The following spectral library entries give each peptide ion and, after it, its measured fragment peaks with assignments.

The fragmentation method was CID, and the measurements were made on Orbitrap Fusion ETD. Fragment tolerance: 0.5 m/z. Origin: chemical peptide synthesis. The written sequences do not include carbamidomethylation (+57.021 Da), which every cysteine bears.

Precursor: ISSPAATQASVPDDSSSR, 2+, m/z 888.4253
396.18 / 1 | 436.13 / 3 (y4) | 540.23 / 1 | 551.32 / 3 (y5) | 592.39 / 1 | 610.30 / 2 | 696.26 / 3 (y14^2) | 697.28 / 1 | 708.38 / 2 | 709.35 / 2 |
736.23 / 3 | 738.37 / 3 (b8-18) | 739.35 / 1 | 745.16 / 29 (y15^2 or y7-18) | 756.37 / 3 (b8) | 763.29 / 100 (y7) | 764.28 / 38 (y7 13C) | 765.31 / 5 | 779.56 / 7 | 780.42 / 1 |
788.60 / 14 (y16^2) | 795.32 / 2 | 809.36 / 3 (b9-18) | 810.39 / 2 | 813.38 / 1 | 827.37 / 5 (b9) | 828.38 / 2 (b9 13C) | 831.76 / 2 | 835.11 / 7 | 835.89 / 2 |
847.50 / 1 | 856.66 / 3 | 862.35 / 9 (y8) | 863.34 / 4 (y8 13C) | 864.37 / 4 | 865.42 / 2 | 870.58 / 5 | 871.39 / 3 | 879.60 / 10 (precursor-18^2) | 880.35 / 1 |
896.45 / 2 | 914.46 / 2 | 949.38 / 16 (y9) | 950.38 / 7 (y9 13C) | 951.40 / 2 | 959.49 / 1 | 977.41 / 7 | 978.46 / 6 | 979.42 / 2 | 995.45 / 28 (b11-18) |
996.47 / 18 | 997.50 / 3 | 1013.44 / 22 (b11) | 1014.48 / 11 (b11 13C) | 1015.53 / 2 | 1020.40 / 11 (y10) | 1021.40 / 6 (y10 13C) | 1131.47 / 2 | 1148.45 / 5 (y11) | 1149.44 / 3 (y11 13C) |
1249.48 / 8 (y12) | 1250.51 / 5 (y12 13C) | 1320.55 / 3 (y13) | 1321.52 / 2 (y13 13C)
Probability correct: 0.99

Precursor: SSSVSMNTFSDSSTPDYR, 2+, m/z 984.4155
338.15 / 38 (y2) | 339.17 / 8 | 550.24 / 100 (y4) | 551.21 / 32 (y4 13C) | 651.29 / 20 (y5) | 652.26 / 12 | 738.33 / 14 (y6) | 739.44 / 6 (y6 13C) | 795.40 / 5 (y14-18^2) | 825.35 / 20 (y7) |
826.34 / 10 (y7 13C) | 854.40 / 7 | 887.28 / 4 | 888.44 / 5 | 897.54 / 7 (y16^2) | 905.33 / 7 | 906.36 / 7 | 920.48 / 5 | 923.31 / 8 | 924.35 / 8 |
940.35 / 20 (y8) | 941.37 / 14 | 942.40 / 4 | 948.44 / 5 | 952.63 / 7 | 953.63 / 4 | 957.64 / 16 | 966.68 / 63 | 967.48 / 18 | 975.63 / 26 (precursor-18^2) |
1027.43 / 41 (y9) | 1028.40 / 21 | 1029.41 / 6 | 1143.37 / 11 (b11) | 1144.46 / 7 (b11 13C) | 1174.47 / 20 (y10) | 1175.43 / 15 (y10 13C) | 1213.41 / 5 (b12-17) | 1230.47 / 5 (b12) | 1275.50 / 15 (y11) |
1276.47 / 10 (y11 13C) | 1299.47 / 6 (b13-18) | 1300.50 / 5 | 1317.48 / 5 (b13) | 1364.46 / 5 | 1365.42 / 7 | 1372.55 / 5 (y12-17) | 1382.48 / 19 | 1383.48 / 22 | 1384.51 / 8 |
1389.50 / 24 (y12) | 1390.52 / 19 (y12 13C) | 1400.48 / 33 (b14-18) | 1401.53 / 36 (b14-17) | 1402.49 / 10 (b14-17 13C) | 1418.52 / 28 (b14) | 1419.49 / 19 (b14 13C) | 1420.41 / 5 | 1520.49 / 7 (y13) | 1521.50 / 8 (y13 13C) |
1607.55 / 15 (y14) | 1608.57 / 15 (y14 13C) | 1630.54 / 7 (b16) | 1631.55 / 6 (b16 13C)
Probability correct: 0.99

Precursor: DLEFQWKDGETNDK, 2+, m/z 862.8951
358.10 / 10 (b3) | 477.24 / 10 (y4) | 631.42 / 11 | 663.29 / 21 (y6) | 684.53 / 26 (y11^2) | 685.33 / 10 | 691.31 / 12 | 696.53 / 13 | 697.32 / 11 | 699.52 / 13 |
705.40 / 10 | 712.30 / 17 | 715.30 / 12 | 716.31 / 11 | 730.39 / 21 | 732.25 / 12 | 733.40 / 9 | 734.44 / 11 | 736.85 / 14 | 749.61 / 11 |
750.41 / 10 | 752.96 / 10 | 761.54 / 9 | 762.37 / 12 | 764.39 / 11 | 768.51 / 10 | 770.57 / 23 | 771.35 / 18 | 778.36 / 18 (y7) | 779.34 / 9 (y7 13C) |
788.32 / 14 | 790.24 / 10 | 797.24 / 13 | 799.46 / 29 | 805.58 / 29 (y13^2) | 809.50 / 14 | 812.39 / 10 | 819.42 / 24 (b6) | 820.40 / 11 (b6 13C) | 825.57 / 13 |
827.39 / 18 | 828.34 / 11 | 831.05 / 35 | 832.04 / 17 | 833.14 / 9 | 835.12 / 33 | 836.10 / 18 | 841.15 / 17 | 841.98 / 11 | 844.64 / 13 |
845.45 / 100 | 846.32 / 25 | 848.05 / 11 | 854.14 / 97 (precursor-18^2) | 854.93 / 49 | 899.43 / 17 | 906.46 / 14 (y8) | 996.44 / 51 | 997.48 / 18 | 1062.42 / 11 |
1063.53 / 9 | 1092.53 / 18 (y9) | 1093.42 / 12 (y9 13C) | 1095.46 / 9
Probability correct: 0.99